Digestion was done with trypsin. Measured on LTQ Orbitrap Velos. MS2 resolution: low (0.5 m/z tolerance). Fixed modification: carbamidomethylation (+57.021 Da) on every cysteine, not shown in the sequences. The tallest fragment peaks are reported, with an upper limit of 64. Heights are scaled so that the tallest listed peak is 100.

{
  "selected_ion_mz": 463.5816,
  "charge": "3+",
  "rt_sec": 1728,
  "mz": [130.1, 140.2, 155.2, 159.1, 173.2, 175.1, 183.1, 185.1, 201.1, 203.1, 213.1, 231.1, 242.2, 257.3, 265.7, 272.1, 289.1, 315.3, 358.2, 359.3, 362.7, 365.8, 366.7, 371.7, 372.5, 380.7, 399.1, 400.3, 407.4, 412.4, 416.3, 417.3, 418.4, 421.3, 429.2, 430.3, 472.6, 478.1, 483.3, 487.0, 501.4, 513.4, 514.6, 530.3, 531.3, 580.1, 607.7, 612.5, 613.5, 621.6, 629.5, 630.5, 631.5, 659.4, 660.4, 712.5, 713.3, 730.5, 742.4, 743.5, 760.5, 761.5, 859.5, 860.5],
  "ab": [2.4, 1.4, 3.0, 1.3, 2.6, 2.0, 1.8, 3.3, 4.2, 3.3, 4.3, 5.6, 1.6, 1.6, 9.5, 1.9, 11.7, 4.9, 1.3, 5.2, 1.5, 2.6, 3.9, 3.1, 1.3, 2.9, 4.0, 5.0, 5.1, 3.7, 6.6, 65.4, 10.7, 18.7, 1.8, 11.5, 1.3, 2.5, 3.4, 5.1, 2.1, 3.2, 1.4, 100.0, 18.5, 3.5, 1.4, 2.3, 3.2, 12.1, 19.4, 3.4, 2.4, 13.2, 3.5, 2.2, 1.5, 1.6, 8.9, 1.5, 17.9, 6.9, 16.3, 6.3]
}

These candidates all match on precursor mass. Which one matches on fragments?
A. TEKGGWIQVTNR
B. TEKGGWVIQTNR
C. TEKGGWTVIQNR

C, which is TEKGGWTVIQNR. Match counts for b and y ions: 11 for A, 12 for B and 20 for C.

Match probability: 99%
Assignments: 203.1 = a2 | 213.1 = b2-H2O | 231.1 = b2 | 265.7 = y4++ | 289.1 = y2 | 315.3 = y5++ | 359.3 = b3 | 365.8 = y6++ | 400.3 = y3-NH3 | 416.3 = b4 | 417.3 = y3 | 418.4 = y3 M+1 | 421.3 = b8-H2O++ | 430.3 = b8++ or y11+++ | 487.0 = b9++ | 530.3 = y4 | 531.3 = y4 M+1 | 580.1 = y10++ | 629.5 = y5 | 630.5 = y5 M+1 | 659.4 = b6 | 660.4 = b6 M+1 | 712.5 = y6-H2O | 730.5 = y6 | 742.4 = b7-H2O | 743.5 = b7-H2O M+1 | 760.5 = b7 | 761.5 = b7 M+1 | 859.5 = b8 | 860.5 = b8 M+1